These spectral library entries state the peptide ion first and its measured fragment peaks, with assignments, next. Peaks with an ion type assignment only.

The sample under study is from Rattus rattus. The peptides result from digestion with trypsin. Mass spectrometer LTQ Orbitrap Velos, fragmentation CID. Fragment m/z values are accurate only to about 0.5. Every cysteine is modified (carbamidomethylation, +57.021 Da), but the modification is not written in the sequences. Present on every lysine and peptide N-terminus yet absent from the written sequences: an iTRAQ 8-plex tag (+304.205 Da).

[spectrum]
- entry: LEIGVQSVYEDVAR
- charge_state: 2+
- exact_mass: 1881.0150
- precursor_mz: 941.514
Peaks
#1 345.38/24 y3
#2 390.45/9 a1
#3 418.44/42 b1
#4 460.31/13 y4
#5 519.40/8 a2
#6 547.37/79 b2
#7 548.33/17 b2+i
#8 632.40/11 a3
#9 660.39/42 b3
#10 661.37/11 b3+i
#11 717.36/31 b4
#12 718.37/8 b4+i
#13 752.24/21 y6
#14 753.23/10 y6+i
#15 788.41/8 a5
#16 816.40/25 b5
#17 817.37/9 b5+i
#18 851.28/11 y7
#19 944.38/11 b6
#20 1013.38/7 b7-H2O
#21 1222.84/100 y11
#22 1223.77/65 y11+i
#23 1335.87/60 y12
#24 1336.80/43 y12+i
#25 1422.74/12 b10
#26 1423.84/7 b10+i
#27 1446.83/16 y13-H2O
#28 1447.83/13 y13-H2O+i
#29 1464.79/67 y13
#30 1465.79/52 y13+i
#31 1537.89/17 b11
#32 1538.81/17 b11+i
Conf.: 99%

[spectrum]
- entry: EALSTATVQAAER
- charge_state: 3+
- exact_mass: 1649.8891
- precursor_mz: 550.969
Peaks
#1 175.12/9 y1
#2 304.19/22 y2
#3 375.23/33 y3
#4 414.45/10 y8-H2O^2
#5 430.40/39 b6-H2O^2
#6 434.34/12 b1
#7 439.43/9 b6^2
#8 446.31/51 y4
#9 447.32/9 y4+i
#10 480.92/65 b7-H2O^2
#11 489.67/16 b7^2
#12 505.32/35 b2
#13 506.30/6 b2+i
#14 508.44/15 y10-H2O^2
#15 556.36/15 y5-H2O
#16 574.28/100 y5
#17 575.30/20 y5+i
#18 594.44/9 b9-H2O^2
#19 603.50/12 b9^2
#20 618.40/53 b3
#21 619.39/8 b3+i
#22 630.07/6 b10-H2O^2
#23 638.80/35 b10^2
#24 673.44/29 y6
#25 674.53/53 b11^2
#26 687.50/7 b4-H2O
#27 705.42/15 b4
#28 739.17/11 b12^2
#29 774.49/44 y7
#30 775.47/13 y7+i
#31 788.50/9 b5-H2O
#32 806.48/8 b5
#33 877.61/11 b6
#34 928.54/7 y9-H2O
#35 960.56/34 b7-H2O
#36 961.61/11 b7-H2O+i
#37 978.60/6 b7
#38 1077.65/6 b8
Conf.: 99%

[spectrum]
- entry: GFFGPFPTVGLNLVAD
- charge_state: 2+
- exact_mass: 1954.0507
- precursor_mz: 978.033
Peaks
#1 509.25/18 b2
#2 510.28/6 b2+i
#3 628.44/13 a3
#4 656.39/76 b3
#5 657.49/15 b3+i
#6 701.38/16 y7
#7 713.35/42 b4
#8 929.54/65 a6
#9 998.65/37 y10
#10 999.71/14 y10+i
#11 1155.70/31 b8
#12 1156.65/13 b8+i
#13 1254.66/100 b9
#14 1255.68/61 b9+i
#15 1299.65/19 y13
#16 1300.76/16 y13+i
#17 1311.66/6 b10
#18 1424.68/25 b11
#19 1651.89/19 b13
#20 1652.86/14 b13+i
Conf.: 99%

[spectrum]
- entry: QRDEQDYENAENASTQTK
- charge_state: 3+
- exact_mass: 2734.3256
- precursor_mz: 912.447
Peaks
#1 552.45/25 y2
#2 704.46/30 b3
#3 741.80/13 b9^2
#4 777.41/23 b10^2
#5 781.65/39 y4
#6 868.59/100 y5
#7 869.53/46 y5+i
#8 934.61/20 b13^2
#9 939.76/29 y6
#10 1035.69/16 y7-H2O
#11 1076.74/51 b6
#12 1077.69/37 b6+i
#13 1553.83/32 b10
#14 1682.99/17 b11
Conf.: 99%